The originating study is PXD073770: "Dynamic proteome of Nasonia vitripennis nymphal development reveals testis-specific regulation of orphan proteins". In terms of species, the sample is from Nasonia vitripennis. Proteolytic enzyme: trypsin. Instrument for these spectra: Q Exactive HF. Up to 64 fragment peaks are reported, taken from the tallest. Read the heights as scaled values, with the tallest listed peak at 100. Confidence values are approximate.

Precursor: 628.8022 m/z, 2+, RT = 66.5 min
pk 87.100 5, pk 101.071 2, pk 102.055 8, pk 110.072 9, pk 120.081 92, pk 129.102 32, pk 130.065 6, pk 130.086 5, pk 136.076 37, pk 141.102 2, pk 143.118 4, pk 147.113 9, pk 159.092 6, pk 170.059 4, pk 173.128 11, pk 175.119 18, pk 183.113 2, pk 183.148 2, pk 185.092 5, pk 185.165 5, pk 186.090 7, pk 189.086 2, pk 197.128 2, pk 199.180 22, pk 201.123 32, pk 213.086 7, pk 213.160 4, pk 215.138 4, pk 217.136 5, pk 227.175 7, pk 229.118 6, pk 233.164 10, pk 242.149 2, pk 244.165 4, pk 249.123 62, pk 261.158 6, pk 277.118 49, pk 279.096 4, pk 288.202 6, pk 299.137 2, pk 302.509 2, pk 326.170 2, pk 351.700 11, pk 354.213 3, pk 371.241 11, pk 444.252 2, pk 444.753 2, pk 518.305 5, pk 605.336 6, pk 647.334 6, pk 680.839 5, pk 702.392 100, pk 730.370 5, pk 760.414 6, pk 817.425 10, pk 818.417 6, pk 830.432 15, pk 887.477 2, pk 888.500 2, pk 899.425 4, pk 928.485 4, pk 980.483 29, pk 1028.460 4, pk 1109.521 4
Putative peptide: FEYDPSFPVR
Match probability: 0.99
Could also be: n/a
PTMs: none
Molecular formula: C60H81N13O17
Mass error: +2.0 ppm
Cleavages seen: 8 of 9
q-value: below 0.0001
Organism: Nasonia vitripennis
Residues the ladder does not order: P8-V9
Annotated peaks: 102.06 [imm(E)] | 120.08 [imm(F)] | 136.08 [imm(Y)] | 175.12 [y(1)] | 185.09 [internal-PS] | 197.13 [internal-PV] | 213.09 [internal-DP] | 249.12 [a(2)] | 277.12 [b(2)] | 279.10 [internal-YD] | 351.70 [y(6)++] | 354.21 [y(3)-NH3] | 371.24 [y(3)] | 518.31 [y(4)] | 605.34 [y(5)] | 702.39 [y(6)] | 817.43 [y(7)] | 980.48 [y(8)] | 1109.52 [y(9)]